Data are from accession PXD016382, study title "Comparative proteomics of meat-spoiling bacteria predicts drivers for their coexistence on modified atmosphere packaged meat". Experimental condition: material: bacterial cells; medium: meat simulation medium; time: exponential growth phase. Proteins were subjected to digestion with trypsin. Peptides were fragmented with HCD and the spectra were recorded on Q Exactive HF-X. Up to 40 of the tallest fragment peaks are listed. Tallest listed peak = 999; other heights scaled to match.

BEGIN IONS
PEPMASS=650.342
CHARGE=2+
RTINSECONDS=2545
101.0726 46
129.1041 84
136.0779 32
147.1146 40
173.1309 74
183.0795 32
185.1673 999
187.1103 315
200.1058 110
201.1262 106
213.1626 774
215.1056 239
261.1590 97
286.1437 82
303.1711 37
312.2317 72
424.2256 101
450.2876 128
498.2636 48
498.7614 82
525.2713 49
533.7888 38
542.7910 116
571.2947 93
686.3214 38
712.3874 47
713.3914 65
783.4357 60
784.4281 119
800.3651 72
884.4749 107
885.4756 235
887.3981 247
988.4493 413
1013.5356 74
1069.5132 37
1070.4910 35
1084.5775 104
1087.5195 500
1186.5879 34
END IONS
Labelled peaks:
y1: 147.1146
y2: 261.1590
y3: 424.2256
y4: 571.2947
y5: 686.3214
y6: 800.3651
y7: 887.3981
y8: 988.4493
y9: 1087.5195
y10: 1186.5879
b2: 213.1626
b3: 312.2317
y1-H2O: 129.1041
y9-H2O: 1069.5132
y9-NH3: 1070.4910
a2: 185.1673
internal-VT-CO: 173.1309
internal-VT: 201.1262
Y immonium: 136.0779
Rank 1: LVVTSNDFYNK, 99%
Elemental formula: C59H90N14O19 | Monoisotopic mass: 1298.6507 Da | Matched intensity: 64% | Neutral mass: 1298.669 Da | Order not shown by the fragments: none